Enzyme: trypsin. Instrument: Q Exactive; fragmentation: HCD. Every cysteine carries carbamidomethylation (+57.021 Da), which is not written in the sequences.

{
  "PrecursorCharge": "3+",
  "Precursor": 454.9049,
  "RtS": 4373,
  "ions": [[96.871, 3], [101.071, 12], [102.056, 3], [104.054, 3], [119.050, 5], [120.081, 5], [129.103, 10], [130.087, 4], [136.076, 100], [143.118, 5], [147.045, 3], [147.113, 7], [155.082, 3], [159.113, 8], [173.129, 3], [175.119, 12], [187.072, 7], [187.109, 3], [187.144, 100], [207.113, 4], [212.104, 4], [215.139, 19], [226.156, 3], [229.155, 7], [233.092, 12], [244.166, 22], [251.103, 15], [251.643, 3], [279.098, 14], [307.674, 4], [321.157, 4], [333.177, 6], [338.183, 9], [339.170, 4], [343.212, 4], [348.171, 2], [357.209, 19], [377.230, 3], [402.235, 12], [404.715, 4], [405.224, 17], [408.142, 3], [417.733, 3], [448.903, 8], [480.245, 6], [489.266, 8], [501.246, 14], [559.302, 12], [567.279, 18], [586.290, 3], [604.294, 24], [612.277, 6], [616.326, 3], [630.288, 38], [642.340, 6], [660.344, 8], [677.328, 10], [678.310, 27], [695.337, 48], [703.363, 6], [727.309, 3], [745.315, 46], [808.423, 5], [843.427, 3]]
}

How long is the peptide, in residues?
13 residues.

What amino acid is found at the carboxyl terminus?
That is lysine (K).

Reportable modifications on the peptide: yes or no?
Modifications to report: none.

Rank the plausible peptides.
RTFPGTVDSPGTK [very high]

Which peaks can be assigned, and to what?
{"imm. F": 120.081, "y1-H2O": 129.103, "y1-NH3": 130.087, "y1": 147.113, "b4^2": 251.643, "a3": 377.230, "y4": 402.235, "b3": 405.224, "parent-H2O^3": 448.903, "y5": 489.266, "b5": 559.302, "y6-H2O": 586.290, "y6": 604.294, "b6-H2O": 642.340, "b6": 660.344, "y7": 703.363, "y9-H2O": 843.427}

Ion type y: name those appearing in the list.
y1, y4, y5, y6 and y7.